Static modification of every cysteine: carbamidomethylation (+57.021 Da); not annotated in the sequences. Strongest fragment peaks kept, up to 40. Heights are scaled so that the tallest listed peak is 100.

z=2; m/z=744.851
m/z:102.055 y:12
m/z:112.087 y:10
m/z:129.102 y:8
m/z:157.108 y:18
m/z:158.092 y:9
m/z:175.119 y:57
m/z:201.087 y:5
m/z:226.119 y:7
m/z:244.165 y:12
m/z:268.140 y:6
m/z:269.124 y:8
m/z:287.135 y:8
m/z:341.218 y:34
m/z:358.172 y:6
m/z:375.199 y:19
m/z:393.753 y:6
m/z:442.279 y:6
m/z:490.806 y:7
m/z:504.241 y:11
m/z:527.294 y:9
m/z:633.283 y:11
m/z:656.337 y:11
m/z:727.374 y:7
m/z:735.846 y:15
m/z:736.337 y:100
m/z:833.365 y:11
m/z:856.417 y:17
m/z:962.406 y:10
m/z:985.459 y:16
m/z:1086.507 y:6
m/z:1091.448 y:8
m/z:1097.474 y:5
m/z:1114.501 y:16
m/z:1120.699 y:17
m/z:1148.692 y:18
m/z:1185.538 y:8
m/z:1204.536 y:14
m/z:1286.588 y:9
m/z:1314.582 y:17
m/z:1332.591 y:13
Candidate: RQLEEAEEEAQ(+0.98)R
Probability correct: 0.99
PTMs: deamidation on Q11
Formula: C59H97N19O26
Observed mass: 1487.687 Da
Peaks accounted for:
m/z 102.06: immonium E
m/z 112.09: immonium R-NH3
m/z 157.11: y1-H2O
m/z 158.09: y1-NH3
m/z 175.12: y1
m/z 201.09: EA internal
m/z 268.14: b2-NH3
m/z 287.14: y2-NH3
m/z 358.17: y3-NH3
m/z 375.20: y3
m/z 504.24: y4
m/z 527.29: b4
m/z 633.28: y5
m/z 656.34: b5
m/z 727.37: b6
m/z 735.85: precursor-H2O 2+
m/z 736.34: precursor-NH3 2+
m/z 833.37: y7
m/z 856.42: b7
m/z 962.41: y8
m/z 985.46: b8
m/z 1086.51: a9
m/z 1091.45: y9
m/z 1097.47: b9-NH3
m/z 1114.50: b9
m/z 1185.54: b10
m/z 1204.54: y10
m/z 1286.59: a11
m/z 1314.58: b11
m/z 1332.59: y11

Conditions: The sample was sourced from Homo sapiens. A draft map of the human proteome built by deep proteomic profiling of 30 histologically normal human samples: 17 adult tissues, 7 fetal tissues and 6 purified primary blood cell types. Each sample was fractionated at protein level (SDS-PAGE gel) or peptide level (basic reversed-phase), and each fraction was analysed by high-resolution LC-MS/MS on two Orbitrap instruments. The protease used was trypsin. Fragmentation type: HCD.